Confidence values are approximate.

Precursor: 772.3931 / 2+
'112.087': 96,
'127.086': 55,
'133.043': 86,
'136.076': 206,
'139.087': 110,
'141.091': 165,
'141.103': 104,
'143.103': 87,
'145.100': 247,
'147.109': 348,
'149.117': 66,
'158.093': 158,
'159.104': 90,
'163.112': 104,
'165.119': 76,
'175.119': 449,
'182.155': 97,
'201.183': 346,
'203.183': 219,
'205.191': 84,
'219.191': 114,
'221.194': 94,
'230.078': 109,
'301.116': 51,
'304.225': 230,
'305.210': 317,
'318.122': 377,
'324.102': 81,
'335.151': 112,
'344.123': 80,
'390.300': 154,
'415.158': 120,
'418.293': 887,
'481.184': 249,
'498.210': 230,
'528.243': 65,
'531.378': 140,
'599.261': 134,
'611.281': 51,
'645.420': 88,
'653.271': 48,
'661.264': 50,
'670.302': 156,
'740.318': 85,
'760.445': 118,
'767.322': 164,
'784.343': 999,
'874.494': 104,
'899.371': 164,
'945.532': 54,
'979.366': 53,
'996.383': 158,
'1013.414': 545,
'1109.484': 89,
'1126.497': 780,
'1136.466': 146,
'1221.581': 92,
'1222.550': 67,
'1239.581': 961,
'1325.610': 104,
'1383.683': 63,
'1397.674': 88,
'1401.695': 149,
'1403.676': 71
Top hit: (+304.21)-IINDNATYC(+57.02)R, near certain, 99%
Modifications: an iTRAQ 8-plex tag on the N-terminus and carbamidomethylation on C9; Elemental formula: C58[13C]7H106N19[15N]O21S; Calculated monoisotopic mass: 1542.7767 Da; Bond coverage: 9 of 9; Observed mass: 1542.772 Da
Fragment assignments: imm(R-NH3) = 112.087, imm(C(cam)) = 133.043, imm(Y) = 136.076, y1-NH3 = 158.093, y1 = 175.119, internal ND = 230.078, internal DNA = 301.116, intact tag = 305.210, y2-NH3 = 318.122, internal YC(+57.02) = 324.102, y2 = 335.151, internal NDN = 344.123, a1 = 390.300, internal NDNA = 415.158, b1 = 418.293, y3-NH3 = 481.184, y3 = 498.210, b2 = 531.378, y4 = 599.261, b3 = 645.420, y5-NH3 = 653.271, y5 = 670.302, b4 = 760.445, y6-NH3 = 767.322, y6 = 784.343, b5 = 874.494, y7 = 899.371, b6 = 945.532, y8-NH3 = 996.383, y8 = 1013.414, y9-NH3 = 1109.484, y9 = 1126.497

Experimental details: This one is from Capra hircus. The proteins had been digested by trypsin. The spectra were recorded on Q Exactive HF.